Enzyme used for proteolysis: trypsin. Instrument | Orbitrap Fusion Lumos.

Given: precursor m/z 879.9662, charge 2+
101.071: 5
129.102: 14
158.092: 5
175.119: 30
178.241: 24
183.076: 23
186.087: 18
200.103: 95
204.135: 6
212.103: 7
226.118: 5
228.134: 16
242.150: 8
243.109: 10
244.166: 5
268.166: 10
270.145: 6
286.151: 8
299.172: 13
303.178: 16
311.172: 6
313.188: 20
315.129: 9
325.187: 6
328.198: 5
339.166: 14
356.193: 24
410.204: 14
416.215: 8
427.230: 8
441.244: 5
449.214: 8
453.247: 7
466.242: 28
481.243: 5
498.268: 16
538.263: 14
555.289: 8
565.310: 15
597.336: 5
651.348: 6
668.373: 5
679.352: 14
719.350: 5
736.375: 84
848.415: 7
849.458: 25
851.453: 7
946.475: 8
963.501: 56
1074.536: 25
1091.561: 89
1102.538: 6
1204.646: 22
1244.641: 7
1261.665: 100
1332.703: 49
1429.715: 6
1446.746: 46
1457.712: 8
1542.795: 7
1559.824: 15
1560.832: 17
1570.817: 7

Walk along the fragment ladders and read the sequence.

For precursor m/z 879.9662 and charge 2+: neutral mass 1757.918 Da.

y ions read from the C-terminal end; the starting point is water plus a proton (19.018):
y1 175.119: +156.101 = R
y2 303.178: +128.059 = Q
y3 466.242: +163.064 = Y
y4 565.310: +99.068 = V
y5 679.352: +114.042 = N
y6 736.375: +57.023 = G
y7 849.458: +113.083 = L/I
y8 963.501: +114.043 = N
y9 1091.561: +128.060 = Q
y10 1204.646: +113.085 = L/I
y11 1261.665: +57.019 = G
y12 1332.703: +71.038 = A
y13 1446.746: +114.043 = N
y14 1559.824: +113.078 = L/I
How far from the last y ion to MH+? 199.10 = a mass that would fit A + Q

b-ion ladder, read starting at the N-terminus, from a single proton (1.007):
b2 200.103: +199.096 = a mass that would fit A + Q
b3 313.188: +113.085 = L/I
b4 427.230: +114.042 = N
b5 498.268: +71.038 = A
b6 555.289: +57.021 = G
b7 668.373: +113.084 = L/I

What the steps support is {199.096}LNAGLQNLGNVYQR; they leave the rest open. Read L as L or I.

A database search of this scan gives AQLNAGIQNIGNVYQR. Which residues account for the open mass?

The gap of 199.096 is AQ, calculated 199.096.
Peptide mass: 1757.917 Da (calculated).

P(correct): 0.99
Annotated peaks: 1261.665 = y11; 200.103 = b2; 1091.561 = y9; 736.375 = y6; 963.501 = y8; 1332.703 = y12; 1446.746 = y13; 175.119 = y1; 466.242 = y3; 849.458 = y7; 1074.536 = y9-NH3; 356.193 = QLN internal; 183.076 = b2-NH3; 1204.646 = y10; 313.188 = b3; 186.087 = NA internal; 1560.832 = y14 isotope; 498.268 = b5; 303.178 = y2; 228.134 = LN internal; 1559.824 = y14; 565.310 = y4; 410.204 = b4-NH3; 679.352 = y5; 538.263 = b6-NH3; 299.172 = LNA internal; 243.109 = QN internal; 449.214 = y3-NH3; 427.230 = b4; 286.151 = y2-NH3; 242.150 = QL internal; 555.289 = b6; 946.475 = y8-NH3; 1244.641 = y11-NH3; 1542.795 = y14-NH3; 1429.715 = y13-NH3; 651.348 = b7-NH3; 719.350 = y6-NH3; 101.071 = immonium Q; 668.373 = b7; 481.243 = b5-NH3; 158.092 = y1-NH3